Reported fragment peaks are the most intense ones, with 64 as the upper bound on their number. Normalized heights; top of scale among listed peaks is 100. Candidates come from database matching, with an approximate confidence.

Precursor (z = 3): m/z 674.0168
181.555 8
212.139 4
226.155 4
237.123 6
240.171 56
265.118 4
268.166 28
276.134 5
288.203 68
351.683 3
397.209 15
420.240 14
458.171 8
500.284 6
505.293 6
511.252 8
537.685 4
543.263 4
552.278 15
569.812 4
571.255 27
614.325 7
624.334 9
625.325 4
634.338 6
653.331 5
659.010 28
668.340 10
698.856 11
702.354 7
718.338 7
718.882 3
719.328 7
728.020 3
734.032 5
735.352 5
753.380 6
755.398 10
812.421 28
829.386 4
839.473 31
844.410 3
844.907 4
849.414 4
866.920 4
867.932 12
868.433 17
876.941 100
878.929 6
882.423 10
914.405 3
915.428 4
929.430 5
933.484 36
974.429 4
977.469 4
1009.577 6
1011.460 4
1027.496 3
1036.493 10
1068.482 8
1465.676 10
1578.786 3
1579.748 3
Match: [+57.0215]-PLENLEEEGLPKNPDLR, 75%
Labelled peaks: 288.203 -> y2; 500.284 -> y4; 614.325 -> y5; 839.473 -> y7; 420.240 -> y7^2; 1009.577 -> y9; 505.293 -> y9^2; 569.812 -> y10^2; 634.338 -> y11^2; 698.856 -> y12^2; 755.398 -> y13^2; 812.421 -> y14^2; 876.941 -> y15^2; 933.484 -> y16^2; 268.166 -> b2; 397.209 -> b3; 511.252 -> b4; 624.334 -> b5; 753.380 -> b6; 882.423 -> b7; 1011.460 -> b8; 1068.482 -> b9; 866.920 -> b15^2; 625.325 -> y11-H2O^2; 867.932 -> y15-H2O^2; 868.433 -> y15-NH3^2; 240.171 -> a2; 668.340 -> p-NH3^3; 226.155 -> internal PK; 552.278 -> internal PKNPD

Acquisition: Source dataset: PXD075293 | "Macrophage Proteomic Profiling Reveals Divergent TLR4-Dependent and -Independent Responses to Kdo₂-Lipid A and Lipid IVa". The material is from Mus musculus. Sample details: strain: immortalized bone-marrow-derived macrophages (iBMDM); material: cells; genotype: wild type; treatment: Pam3CSK4 priming then transfected Kdo2-lipid A (double stimulation); time: 6 h priming then 24 h transfection. Proteins were subjected to digestion with trypsin. Mass spectrometer LTQ Orbitrap Elite, fragmentation HCD.